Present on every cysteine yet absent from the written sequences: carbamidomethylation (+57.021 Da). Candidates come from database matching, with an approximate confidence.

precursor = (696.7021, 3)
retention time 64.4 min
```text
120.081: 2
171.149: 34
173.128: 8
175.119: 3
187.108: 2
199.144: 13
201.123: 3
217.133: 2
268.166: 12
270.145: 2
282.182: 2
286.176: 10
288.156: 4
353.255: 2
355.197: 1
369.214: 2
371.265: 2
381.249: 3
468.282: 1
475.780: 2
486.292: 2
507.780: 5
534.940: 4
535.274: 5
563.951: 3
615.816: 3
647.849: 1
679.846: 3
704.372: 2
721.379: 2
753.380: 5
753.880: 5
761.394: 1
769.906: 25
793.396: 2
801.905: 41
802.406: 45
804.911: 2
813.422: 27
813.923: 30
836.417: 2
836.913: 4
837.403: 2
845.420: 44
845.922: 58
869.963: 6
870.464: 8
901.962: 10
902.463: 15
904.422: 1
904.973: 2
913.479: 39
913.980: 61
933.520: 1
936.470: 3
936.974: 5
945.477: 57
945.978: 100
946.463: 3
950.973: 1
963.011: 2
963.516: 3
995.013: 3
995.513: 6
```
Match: VVSISPFQSEGPRPVM(ox)VSR (prob. 99%)
Elemental formula: C91H150N26O28S; Calculated mass: 2087.0834 Da; Precursor mass error: +0.5 ppm; Bonds covered: 12 of 18; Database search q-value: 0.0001; Protein match: Translocase of chloroplast 34 (TOC34, Q41009); Location: 64-82; Organism: Pisum sativum
Annotation: 175.119 (y1), 704.372 (y6), 507.780 (y9++), 615.816 (y11++), 679.846 (y12++), 753.380 (y13++), 801.905 (y14++), 845.420 (y15++), 901.962 (y16++), 945.477 (y17++), 995.013 (y18++), 199.144 (b2), 286.176 (b3), 486.292 (b5), 913.980 (b17++), 475.780 (y9-CH4SO++), 647.849 (y12-CH4SO++), 721.379 (y13-CH4SO++), 769.906 (y14-CH4SO++), 793.396 (y14-NH3++), 813.422 (y15-CH4SO++), 836.417 (y15-H2O++), 836.913 (y15-NH3++), 869.963 (y16-CH4SO++), 913.479 (y17-CH4SO++), 936.470 (y17-H2O++), 936.974 (y17-NH3++), 963.011 (y18-CH4SO++), 268.166 (b3-H2O), 381.249 (b4-H2O), 468.282 (b5-H2O), 904.973 (b17-H2O++), 171.149 (a2), 173.128 (int SI-CO), 187.108 (int VS), 201.123 (int SI), 270.145 (int SIS-H2O), 288.156 (int SIS), 120.081 (imm. F), 753.880 (y13++ isotope), 802.406 (y14++ isotope), 813.923 (y15-CH4SO++ isotope), 845.922 (y15++ isotope), 870.464 (y16-CH4SO++ isotope), 902.463 (y16++ isotope), 945.978 (y17++ isotope), 963.516 (y18-CH4SO++ isotope), 995.513 (y18++ isotope)

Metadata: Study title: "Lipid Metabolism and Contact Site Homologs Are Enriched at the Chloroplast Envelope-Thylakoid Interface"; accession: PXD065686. The sample was obtained from Lathyrus oleraceus. Recorded for this sample: material: chloroplast membrane fraction; extract: sucrose gradient membrane fraction, in-gel tryptic digest. Proteolysis: trypsin. Instrument of acquisition: Orbitrap Eclipse.